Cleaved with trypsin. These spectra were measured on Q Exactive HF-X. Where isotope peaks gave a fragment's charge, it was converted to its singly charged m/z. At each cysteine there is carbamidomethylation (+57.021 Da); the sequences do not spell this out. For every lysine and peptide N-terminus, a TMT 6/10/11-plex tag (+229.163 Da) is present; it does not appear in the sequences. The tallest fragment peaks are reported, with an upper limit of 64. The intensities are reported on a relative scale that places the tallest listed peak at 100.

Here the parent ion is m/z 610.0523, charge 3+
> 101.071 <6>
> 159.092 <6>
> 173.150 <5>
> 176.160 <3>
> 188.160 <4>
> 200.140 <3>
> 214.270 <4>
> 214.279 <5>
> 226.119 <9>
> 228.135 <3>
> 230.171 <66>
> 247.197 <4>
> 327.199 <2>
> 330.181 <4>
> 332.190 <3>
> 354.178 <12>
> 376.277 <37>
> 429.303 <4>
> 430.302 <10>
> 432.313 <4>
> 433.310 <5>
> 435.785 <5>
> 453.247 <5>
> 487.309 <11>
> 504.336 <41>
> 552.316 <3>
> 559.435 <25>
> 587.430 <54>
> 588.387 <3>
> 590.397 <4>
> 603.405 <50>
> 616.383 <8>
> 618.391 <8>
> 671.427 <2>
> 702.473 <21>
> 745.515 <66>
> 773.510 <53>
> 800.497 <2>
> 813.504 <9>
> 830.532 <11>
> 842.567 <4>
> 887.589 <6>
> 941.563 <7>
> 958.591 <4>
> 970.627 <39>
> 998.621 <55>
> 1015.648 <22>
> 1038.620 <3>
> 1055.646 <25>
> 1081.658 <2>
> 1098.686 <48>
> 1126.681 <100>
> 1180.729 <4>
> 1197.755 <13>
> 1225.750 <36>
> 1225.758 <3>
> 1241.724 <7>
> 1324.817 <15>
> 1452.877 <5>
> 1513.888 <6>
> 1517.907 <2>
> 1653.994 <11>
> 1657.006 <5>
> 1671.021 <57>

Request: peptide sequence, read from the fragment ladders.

The precursor at m/z 610.0523 with charge 3+ has a neutral mass of 1827.135 Da.

From the C-terminus, the y series, with water plus one proton (19.018) as its origin:
y1 376.277: +357.259 = K(+229.16)
y2 504.336: +128.059 = Q
y3 603.405: +99.069 = V
y4 702.473: +99.068 = V
y5 830.532: +128.059 = Q
y6 958.591: +128.059 = Q
y7 1055.646: +97.055 = P
y8 1241.724: +186.078 = W
Mass difference, last y ion to MH+: 586.42 = K(+229.16) with the terminal +229.16

b-ion ladder, read starting at the N-terminus, from a single proton (1.007):
b1 587.430: +586.423 = K(+229.16) with the terminal +229.16
b2 773.510: +186.080 = W
b4 998.621: +225.111 = a gap that could be P + Q
b5 1126.681: +128.060 = Q
b6 1225.750: +99.069 = V
b7 1324.817: +99.067 = V
b8 1452.877: +128.060 = Q
Whole peptide (MH+, less water) minus the last b ion: 357.25 = K(+229.16)

The matching peptide is KWPQQVVQK; 1827.134 Da is its calculated mass.

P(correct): 99%
Peak identities:
376.277 y1
504.336 y2
603.405 y3
702.473 y4
830.532 y5
958.591 y6
1055.646 y7
1241.724 y8
587.430 b1
773.510 b2
435.785 b3^2
998.621 b4
1126.681 b5
1225.750 b6
1324.817 b7
1452.877 b8
487.309 y2-NH3
813.504 y5-NH3
941.563 y6-NH3
1038.620 y7-NH3
559.435 a1
745.515 a2
842.567 a3
970.627 a4
1098.686 a5
1197.755 a6
200.140 internal QV-CO
226.119 internal PQ
228.135 internal QV
354.178 internal PQQ
453.247 internal PQQV
552.316 internal PQQVV
101.071 imm(Q)
159.092 imm(W)
230.171 intact tag